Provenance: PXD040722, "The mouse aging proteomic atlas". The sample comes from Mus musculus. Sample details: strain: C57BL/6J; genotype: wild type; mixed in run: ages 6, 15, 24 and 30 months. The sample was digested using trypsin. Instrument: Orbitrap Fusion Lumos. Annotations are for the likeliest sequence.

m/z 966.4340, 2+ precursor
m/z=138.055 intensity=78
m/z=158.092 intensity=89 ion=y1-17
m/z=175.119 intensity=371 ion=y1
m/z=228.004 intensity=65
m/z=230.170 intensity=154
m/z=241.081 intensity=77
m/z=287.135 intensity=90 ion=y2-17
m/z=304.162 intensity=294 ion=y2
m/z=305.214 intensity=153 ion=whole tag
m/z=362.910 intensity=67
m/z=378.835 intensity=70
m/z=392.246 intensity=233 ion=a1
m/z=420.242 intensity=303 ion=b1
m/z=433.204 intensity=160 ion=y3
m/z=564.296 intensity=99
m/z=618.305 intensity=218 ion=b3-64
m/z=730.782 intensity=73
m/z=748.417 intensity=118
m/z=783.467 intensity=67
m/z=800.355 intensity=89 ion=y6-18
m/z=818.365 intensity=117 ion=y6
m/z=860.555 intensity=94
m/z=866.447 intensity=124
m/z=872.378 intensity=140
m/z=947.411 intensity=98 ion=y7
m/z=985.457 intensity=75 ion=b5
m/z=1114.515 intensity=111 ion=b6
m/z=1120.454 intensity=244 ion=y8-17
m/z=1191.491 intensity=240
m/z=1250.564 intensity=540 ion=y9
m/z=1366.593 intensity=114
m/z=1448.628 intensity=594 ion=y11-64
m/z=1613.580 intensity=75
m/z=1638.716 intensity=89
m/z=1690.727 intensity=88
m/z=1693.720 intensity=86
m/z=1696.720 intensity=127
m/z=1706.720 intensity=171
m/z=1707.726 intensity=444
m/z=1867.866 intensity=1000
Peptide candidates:
#1 (tmtpro)-DM(ox)DLW(kyn)EQQEEER	strong, 90%
Modifications: a TMTpro tag on the N-terminus, oxidation on M2 and oxidation to kynurenine on W5; Molecular formula: C73[13C]7H123N19[15N]2O32S; Backbone bonds with an ion: 7 of 11; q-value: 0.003; Stretches of unproven order: M2-D3, L4-W5, Q7-E9